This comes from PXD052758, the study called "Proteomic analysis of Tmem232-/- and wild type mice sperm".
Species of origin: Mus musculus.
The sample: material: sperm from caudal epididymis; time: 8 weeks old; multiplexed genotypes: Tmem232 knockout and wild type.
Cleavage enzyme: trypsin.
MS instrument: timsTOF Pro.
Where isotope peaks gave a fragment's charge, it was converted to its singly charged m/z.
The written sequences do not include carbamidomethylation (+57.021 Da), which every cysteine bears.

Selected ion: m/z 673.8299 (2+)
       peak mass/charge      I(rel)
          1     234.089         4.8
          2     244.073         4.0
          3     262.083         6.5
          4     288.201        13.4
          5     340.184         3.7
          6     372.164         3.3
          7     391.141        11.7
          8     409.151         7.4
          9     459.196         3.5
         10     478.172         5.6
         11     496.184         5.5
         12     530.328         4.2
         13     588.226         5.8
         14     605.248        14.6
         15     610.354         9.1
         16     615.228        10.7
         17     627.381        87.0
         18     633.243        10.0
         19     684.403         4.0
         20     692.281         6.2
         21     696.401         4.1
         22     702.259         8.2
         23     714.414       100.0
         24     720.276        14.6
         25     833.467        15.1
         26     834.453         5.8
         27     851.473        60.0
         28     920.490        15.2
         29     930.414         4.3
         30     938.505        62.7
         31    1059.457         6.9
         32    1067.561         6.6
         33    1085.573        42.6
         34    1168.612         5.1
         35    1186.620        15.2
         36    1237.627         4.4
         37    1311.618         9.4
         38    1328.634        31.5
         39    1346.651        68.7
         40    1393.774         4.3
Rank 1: CTFSHSPIELR
Chance of being right: 0.99
Could also be: none close
Elemental formula: C58H91N17O18S | Precursor mass error: +0.3 ppm | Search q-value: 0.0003 | Neutral mass: 1345.645 Da
Peak identities:
288.201 y2 +LR
530.328 y4 +IE
627.381 y5 +P
714.414 y6 +S
851.473 y7 +H
938.505 y8 +S
1085.573 y9 +F
1186.620 y10 +T
262.083 b2 +CT
409.151 b3 +F
496.184 b4 +S
633.243 b5 +H
720.276 b6 +S
930.414 b8 +PI
1059.457 b9 +E
610.354 y5-NH3
696.401 y6-H2O
833.467 y7-H2O
834.453 y7-NH3
920.490 y8-H2O
1067.561 y9-H2O
1168.612 y10-H2O
244.073 b2-H2O
391.141 b3-H2O
478.172 b4-H2O
615.228 b5-H2O
702.259 b6-H2O
234.089 a2
605.248 a5
692.281 a6
1346.651 precursor
340.184 int. PIE
372.164 int. FSH
459.196 int. FSHS